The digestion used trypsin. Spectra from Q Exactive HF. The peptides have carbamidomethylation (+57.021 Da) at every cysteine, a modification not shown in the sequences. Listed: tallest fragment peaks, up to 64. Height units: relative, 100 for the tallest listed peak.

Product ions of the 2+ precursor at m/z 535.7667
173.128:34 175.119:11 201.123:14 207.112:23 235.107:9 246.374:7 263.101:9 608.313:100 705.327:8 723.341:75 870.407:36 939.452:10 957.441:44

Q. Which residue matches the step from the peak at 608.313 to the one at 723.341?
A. The gap equals 115.028 and corresponds to aspartate (D), which has a residue mass of 115.027.

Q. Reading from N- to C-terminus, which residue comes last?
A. R, arginine.

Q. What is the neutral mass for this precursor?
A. In daltons, 1069.519, from (m/z − 1.00728) × 2.

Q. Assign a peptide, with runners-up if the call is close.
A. LSFDASQFR, 0.99

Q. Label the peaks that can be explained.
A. 173.128 (a2) | 175.119 (y1) | 201.123 (b2) | 207.112 (internal SF-28) | 235.107 (internal SF) | 263.101 (internal FD) | 608.313 (y5) | 705.327 (y6-18) | 723.341 (y6) | 870.407 (y7) | 957.441 (y8)

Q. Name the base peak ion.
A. The ion y5 gives the peak at m/z 608.313; it corresponds to the last 5 residues (ASQFR), charge 1+.

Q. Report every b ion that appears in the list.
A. b2.

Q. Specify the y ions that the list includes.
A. y1, y5, y6, y7 and y8.

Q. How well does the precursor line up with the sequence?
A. Compared with the calculated m/z (535.7669), the error amounts to -0.4 ppm.